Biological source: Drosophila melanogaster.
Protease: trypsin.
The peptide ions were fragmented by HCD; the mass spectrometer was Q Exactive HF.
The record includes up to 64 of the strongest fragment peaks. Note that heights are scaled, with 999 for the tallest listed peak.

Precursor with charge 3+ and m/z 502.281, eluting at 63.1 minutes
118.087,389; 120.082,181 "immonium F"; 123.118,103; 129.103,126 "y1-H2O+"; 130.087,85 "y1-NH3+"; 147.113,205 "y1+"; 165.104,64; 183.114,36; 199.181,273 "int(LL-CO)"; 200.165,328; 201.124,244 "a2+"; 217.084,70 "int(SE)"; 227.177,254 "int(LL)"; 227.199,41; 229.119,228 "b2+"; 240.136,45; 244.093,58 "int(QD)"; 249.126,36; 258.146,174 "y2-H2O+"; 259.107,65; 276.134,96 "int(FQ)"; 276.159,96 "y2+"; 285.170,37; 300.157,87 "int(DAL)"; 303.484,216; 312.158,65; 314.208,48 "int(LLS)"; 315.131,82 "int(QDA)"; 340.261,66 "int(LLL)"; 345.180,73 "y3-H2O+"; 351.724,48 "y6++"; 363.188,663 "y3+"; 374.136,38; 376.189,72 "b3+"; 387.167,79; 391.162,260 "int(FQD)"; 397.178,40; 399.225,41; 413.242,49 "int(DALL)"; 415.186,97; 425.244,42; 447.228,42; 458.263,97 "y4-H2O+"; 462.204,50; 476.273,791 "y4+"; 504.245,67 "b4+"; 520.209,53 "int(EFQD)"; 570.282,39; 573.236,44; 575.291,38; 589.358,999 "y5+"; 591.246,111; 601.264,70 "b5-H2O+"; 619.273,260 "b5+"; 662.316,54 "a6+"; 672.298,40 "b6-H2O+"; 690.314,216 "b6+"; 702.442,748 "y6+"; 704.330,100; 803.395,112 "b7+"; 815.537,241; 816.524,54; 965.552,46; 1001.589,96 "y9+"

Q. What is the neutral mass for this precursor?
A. The value is 1503.821 Da, the product of (m/z − 1.00728) and 3.

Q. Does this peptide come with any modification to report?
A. No, nothing to report.

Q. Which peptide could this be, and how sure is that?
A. VEFQDALLLLSEK
Confidence in the match: very strong
Not ruled out: none

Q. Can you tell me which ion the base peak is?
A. m/z 589.358 represents y5+, namely the last 5 residues (LLSEK), charge 1+.